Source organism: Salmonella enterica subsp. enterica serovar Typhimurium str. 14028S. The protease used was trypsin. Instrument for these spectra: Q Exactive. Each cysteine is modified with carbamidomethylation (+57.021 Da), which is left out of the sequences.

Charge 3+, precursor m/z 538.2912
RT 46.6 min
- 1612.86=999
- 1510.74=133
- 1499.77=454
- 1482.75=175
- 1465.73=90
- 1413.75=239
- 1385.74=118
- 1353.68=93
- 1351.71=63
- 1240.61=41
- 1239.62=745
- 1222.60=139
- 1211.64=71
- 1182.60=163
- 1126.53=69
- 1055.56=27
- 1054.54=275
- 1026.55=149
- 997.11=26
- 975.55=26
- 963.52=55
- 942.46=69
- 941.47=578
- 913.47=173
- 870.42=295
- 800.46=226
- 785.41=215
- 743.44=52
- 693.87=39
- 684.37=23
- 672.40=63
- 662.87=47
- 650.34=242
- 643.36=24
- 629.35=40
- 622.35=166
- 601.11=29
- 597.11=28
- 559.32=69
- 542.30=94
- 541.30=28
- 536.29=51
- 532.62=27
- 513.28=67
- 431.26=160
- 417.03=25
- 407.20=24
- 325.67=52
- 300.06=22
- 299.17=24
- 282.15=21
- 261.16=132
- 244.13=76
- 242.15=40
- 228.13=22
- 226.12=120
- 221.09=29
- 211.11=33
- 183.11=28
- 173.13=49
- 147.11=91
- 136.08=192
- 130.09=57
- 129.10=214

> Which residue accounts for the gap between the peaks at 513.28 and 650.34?
That is a gap of 137.06, so it matches histidine (H) (residue mass 137.06).

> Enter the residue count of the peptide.
Residue count: 14.

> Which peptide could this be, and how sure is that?
* LNERHYGALQGLNK | very strong, 99%

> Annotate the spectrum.
147.11 -> y1, 261.16 -> y2, 431.26 -> y4, 559.32 -> y5, 672.40 -> y6, 743.44 -> y7, 800.46 -> y8, 963.52 -> y9, 1385.74 -> y12, 1499.77 -> y13, 228.13 -> b2, 513.28 -> b4, 650.34 -> b5, 325.67 -> b5++, 407.20 -> b6++, 870.42 -> b7, 941.47 -> b8, 1054.54 -> b9, 1182.60 -> b10, 1239.62 -> b11, 129.10 -> y1-H2O, 130.09 -> y1-NH3, 244.13 -> y2-NH3, 542.30 -> y5-NH3, 1482.75 -> y13-NH3, 211.11 -> b2-NH3, 1222.60 -> b11-NH3, 622.35 -> a5, 913.47 -> a8, 1026.55 -> a9, 1211.64 -> a11, 532.62 -> prec-NH3+++, 1612.86 -> prec, 221.09 -> internal YG, 242.15 -> internal LQ, 299.17 -> internal LQG, 136.08 -> imm Y

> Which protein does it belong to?
2,3-bisphosphoglycerate-dependent phosphoglycerate mutase (gpmA, Q8ZQS2, Salmonella typhimurium), residues 87 to 100 (other genes whose proteins hold it: 4).

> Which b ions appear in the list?
b2, b4, b5, b6, b7, b8, b9, b10 and b11.